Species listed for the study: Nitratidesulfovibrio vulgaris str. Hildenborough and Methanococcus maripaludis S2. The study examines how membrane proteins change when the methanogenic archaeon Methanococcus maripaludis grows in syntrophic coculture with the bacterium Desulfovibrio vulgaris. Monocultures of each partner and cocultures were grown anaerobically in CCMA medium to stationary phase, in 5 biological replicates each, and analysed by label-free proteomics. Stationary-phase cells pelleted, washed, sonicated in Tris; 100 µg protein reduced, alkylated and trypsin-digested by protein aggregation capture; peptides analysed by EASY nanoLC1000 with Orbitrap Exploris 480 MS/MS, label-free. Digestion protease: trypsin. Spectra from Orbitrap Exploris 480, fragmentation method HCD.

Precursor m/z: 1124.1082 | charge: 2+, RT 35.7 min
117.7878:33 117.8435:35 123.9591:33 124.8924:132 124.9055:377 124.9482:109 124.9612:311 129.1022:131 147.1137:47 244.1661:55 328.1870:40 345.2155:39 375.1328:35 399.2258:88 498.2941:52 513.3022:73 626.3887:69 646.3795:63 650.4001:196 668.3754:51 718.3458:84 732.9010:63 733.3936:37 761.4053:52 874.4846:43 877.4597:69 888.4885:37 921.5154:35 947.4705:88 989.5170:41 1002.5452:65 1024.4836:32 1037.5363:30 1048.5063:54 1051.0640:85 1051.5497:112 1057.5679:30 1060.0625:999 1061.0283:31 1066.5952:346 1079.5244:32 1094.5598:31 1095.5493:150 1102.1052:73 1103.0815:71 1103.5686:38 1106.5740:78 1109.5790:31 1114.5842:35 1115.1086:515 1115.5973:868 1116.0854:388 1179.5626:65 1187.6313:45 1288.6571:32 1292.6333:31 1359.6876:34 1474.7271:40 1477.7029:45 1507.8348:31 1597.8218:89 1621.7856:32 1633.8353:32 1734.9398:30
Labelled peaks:
y1 +K: 147.1137
y5: 650.4001
y11^2+: 668.3754
y12^2+ +E: 732.9010
y19^2+: 1066.5952
b3 +DLV: 328.1870
b4 +A: 399.2258
b5 +V: 498.2941
b15: 1597.8218
b16^2+ +R: 877.4597
b19^2+ +SFL: 1051.0640
y1-H2O: 129.1022
y14-NH3: 1633.8353
b14-NH3^2+: 733.3936
precursor-H2O^2+: 1115.1086
precursor-NH3^2+: 1115.5973
First choice: DLVAVVGEEALTERDRSFLK, 99%
Mods: none | Formula: C98H163N27O33 | Error: +5.0 ppm | Intensity explained: 38% | Backbone bonds with an ion: 9 of 19 | Protein's organism: Methanococcus maripaludis